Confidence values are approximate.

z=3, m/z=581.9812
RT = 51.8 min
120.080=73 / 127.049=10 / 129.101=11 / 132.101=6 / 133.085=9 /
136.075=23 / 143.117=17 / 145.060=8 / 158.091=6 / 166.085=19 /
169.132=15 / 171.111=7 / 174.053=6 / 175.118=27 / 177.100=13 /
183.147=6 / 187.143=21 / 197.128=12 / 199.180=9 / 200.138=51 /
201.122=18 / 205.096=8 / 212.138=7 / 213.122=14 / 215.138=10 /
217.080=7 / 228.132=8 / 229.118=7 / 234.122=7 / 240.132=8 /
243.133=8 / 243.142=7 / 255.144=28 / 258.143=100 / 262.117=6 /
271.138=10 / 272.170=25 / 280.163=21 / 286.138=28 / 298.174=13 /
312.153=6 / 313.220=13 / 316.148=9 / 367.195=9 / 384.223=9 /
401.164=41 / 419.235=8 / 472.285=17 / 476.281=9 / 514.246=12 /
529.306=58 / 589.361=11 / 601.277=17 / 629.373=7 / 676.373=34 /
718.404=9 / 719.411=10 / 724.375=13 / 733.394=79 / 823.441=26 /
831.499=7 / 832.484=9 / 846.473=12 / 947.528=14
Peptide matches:
#1 (+57.02)-DIDLSPVTIGFGSIPR | more likely than not, 70%
Assignments:
120.08  Imm-F
143.12  internal-IG-CO
145.06  a1
158.09  y1-NH3
169.13  internal-PV-CO
171.11  internal-IG
175.12  y1
177.10  internal-GF-CO
187.14  internal-TI-CO
197.13  internal-PV
201.12  internal-LS
205.10  internal-GF
215.14  internal-TI
228.13  y4-NH3²⁺
229.12  internal-ID
255.14  y2-NH3
258.14  a2
262.12  internal-GFG
272.17  y2
280.16  internal-LSP-H2O
286.14  b2
298.17  internal-LSP
316.15  internal-DLS
401.16  b3
472.29  y4
514.25  b4
529.31  y5
601.28  b5
676.37  y6
733.39  y7
846.47  y8
947.53  y9

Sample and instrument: Protein digestion was performed with trypsin. Peptides were fragmented with HCD.